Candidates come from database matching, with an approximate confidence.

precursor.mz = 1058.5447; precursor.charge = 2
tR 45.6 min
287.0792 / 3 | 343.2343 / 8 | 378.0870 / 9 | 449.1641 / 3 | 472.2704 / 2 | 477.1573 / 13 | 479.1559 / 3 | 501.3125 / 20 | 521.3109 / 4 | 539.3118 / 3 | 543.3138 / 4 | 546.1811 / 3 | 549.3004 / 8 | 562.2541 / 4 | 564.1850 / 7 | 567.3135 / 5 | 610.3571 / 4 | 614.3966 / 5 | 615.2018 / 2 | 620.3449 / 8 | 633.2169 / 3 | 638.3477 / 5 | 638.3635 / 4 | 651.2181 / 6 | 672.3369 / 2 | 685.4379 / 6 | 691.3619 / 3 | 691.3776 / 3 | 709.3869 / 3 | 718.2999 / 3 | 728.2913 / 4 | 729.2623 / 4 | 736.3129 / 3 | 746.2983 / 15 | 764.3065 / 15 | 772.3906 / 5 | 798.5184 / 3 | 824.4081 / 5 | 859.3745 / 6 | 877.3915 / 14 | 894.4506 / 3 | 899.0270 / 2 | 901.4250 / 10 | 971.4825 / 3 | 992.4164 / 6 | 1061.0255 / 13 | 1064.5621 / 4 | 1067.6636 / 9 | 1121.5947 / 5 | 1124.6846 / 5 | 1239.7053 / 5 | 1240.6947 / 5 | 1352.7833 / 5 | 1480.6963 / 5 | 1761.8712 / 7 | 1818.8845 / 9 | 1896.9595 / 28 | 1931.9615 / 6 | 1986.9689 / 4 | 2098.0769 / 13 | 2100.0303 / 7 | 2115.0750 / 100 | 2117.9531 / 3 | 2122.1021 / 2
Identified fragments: b3 378.0870, a4 449.1641, b4 477.1573, y5 501.3125, b5-H2O 546.1811, b5 564.1850, y6 614.3966, y13 2+ 620.3449, b6-H2O 633.2169, b6 651.2181, y7 685.4379, a7 736.3129, b7-H2O 746.2983, b7 764.3065, y8 798.5184, b8-H2O 859.3745, b8 877.3915, b9 992.4164, y11 1067.6636, y12 1124.6846, y13 1239.7053, y14 1352.7833
Hits:
* C[+57.0215]C[+57.0215]GVSSILN[+0.9840]GPATLAIGGVLR	very strong
Mods: carbamidomethylation on C1, carbamidomethylation on C2 and deamidation on N9; Elemental formula: C89H154N26O29S2; Theoretical neutral mass: 2115.0816 Da; Mass error: -3.2 ppm; Backbone bonds with an ion: 12 of 20; Protein's organism: Caulobacter vibrioides; Order not fixed by the main ion series: C1-G3, P11-T13, G17-R21

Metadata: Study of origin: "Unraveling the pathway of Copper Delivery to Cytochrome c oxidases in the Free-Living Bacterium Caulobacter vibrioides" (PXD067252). The specimen is from Caulobacter vibrioides NA1000. Recorded for this sample: strain: NA1000; material: whole cells. Protease for the digest: trypsin. The peptides were measured on timsTOF Pro.